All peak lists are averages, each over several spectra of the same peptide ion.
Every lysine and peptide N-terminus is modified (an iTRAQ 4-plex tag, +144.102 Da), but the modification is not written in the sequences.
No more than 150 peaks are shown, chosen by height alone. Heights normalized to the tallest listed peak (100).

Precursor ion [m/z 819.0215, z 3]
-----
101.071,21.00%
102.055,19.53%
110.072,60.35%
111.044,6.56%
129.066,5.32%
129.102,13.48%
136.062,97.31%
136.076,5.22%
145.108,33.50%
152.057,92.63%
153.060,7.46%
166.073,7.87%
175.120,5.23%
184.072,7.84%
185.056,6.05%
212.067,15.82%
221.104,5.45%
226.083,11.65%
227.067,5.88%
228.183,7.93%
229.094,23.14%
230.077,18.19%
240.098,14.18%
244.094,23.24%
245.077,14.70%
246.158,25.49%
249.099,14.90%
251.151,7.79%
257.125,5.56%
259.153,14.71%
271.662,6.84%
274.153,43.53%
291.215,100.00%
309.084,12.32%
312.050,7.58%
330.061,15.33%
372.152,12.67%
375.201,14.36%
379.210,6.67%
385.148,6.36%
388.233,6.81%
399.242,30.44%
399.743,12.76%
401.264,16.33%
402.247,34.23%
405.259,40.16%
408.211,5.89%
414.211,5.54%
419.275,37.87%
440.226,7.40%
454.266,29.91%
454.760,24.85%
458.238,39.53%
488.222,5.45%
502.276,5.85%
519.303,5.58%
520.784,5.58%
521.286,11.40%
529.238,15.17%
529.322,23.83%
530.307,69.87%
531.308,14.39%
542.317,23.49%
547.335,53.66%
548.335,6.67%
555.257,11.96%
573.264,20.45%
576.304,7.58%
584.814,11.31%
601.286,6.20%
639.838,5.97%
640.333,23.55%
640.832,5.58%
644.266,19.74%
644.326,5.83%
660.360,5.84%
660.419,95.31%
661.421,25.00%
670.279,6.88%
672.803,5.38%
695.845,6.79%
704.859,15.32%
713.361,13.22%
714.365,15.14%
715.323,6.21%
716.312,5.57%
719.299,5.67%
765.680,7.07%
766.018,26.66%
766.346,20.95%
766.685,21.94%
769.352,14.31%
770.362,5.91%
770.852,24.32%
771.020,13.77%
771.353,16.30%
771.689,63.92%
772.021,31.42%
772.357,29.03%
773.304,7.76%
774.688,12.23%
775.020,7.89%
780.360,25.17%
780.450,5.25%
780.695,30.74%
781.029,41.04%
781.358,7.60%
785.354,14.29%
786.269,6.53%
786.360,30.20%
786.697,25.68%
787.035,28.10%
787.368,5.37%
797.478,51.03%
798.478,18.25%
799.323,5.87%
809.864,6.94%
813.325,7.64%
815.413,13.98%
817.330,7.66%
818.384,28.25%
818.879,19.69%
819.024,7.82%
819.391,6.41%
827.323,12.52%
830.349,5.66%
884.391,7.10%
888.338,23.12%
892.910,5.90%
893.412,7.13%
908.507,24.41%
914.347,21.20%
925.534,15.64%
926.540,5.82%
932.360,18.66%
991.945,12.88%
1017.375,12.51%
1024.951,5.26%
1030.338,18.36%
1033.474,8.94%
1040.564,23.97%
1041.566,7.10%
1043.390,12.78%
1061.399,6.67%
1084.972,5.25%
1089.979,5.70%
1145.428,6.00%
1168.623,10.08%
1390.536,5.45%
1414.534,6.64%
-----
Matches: {"ETT(ph)DDEDEQQDQHLQQK": "95%"}
Modified residues: phosphorylation on T3
Chemical formula: C90[13C]6H152N27[15N]2O44P
Explained intensity: 50%
Order not fixed by the main ion series: T3-D4, E6-D7, E8-Q9
Fragment matches: 101.071 [imm(Q)] | 102.055 [imm(E)] | 110.072 [imm(H)] | 145.108 [cleaved tag] | 227.067 [internal DE-H2O] | 244.094 [internal QD] | 245.077 [internal DE] | 246.158 [a1] | 251.151 [internal HL] | 257.125 [internal QQ] | 274.153 [b1] | 291.215 [y1] | 372.152 [internal QQD] | 375.201 [b2] | 379.210 [internal QHL] | 399.242 [y5++] | 399.743 [y5++ M+1] | 401.264 [y2-H2O] | 402.247 [y2-NH3] | 419.275 [y2] | 454.760 [y6-NH3++] | 458.238 [b3-H3PO4] | 520.784 [y7++] | 529.322 [y3-H2O] | 530.307 [y3-NH3] | 531.308 [y3-NH3 M+1] | 547.335 [y3] | 548.335 [y3 M+1] | 573.264 [b4-H3PO4] | 576.304 [y8-NH3++] | 584.814 [y8++] | 639.838 [y9-H2O++] | 640.333 [y9-NH3++] | 640.832 [y9-NH3++ M+1] | 660.419 [y4] | 661.421 [y4 M+1] | 704.859 [y10-NH3++] | 713.361 [y10++] | 780.450 [y5-NH3] | 786.269 [b5] | 786.360 [parent-H3PO4+++] | 786.697 [parent-H3PO4+++ M+1] | 787.035 [parent-H3PO4+++ M+2] | 787.368 [parent-H3PO4+++ M+3] | 797.478 [y5] | 798.478 [y5 M+1] | 817.330 [b6-H3PO4] | 819.024 [parent+++] | 892.910 [y13++] | 893.412 [y13++ M+1] | 908.507 [y6-NH3] | 925.534 [y6] | 926.540 [y6 M+1] | 932.360 [b7-H3PO4] | 991.945 [y15-H3PO4++] | 1030.338 [b7] | 1040.564 [y7] | 1041.566 [y7 M+1] | 1061.399 [b8-H3PO4] | 1168.623 [y8]

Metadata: The sample material stems from Plasmodium falciparum. Acquired with HCD fragmentation.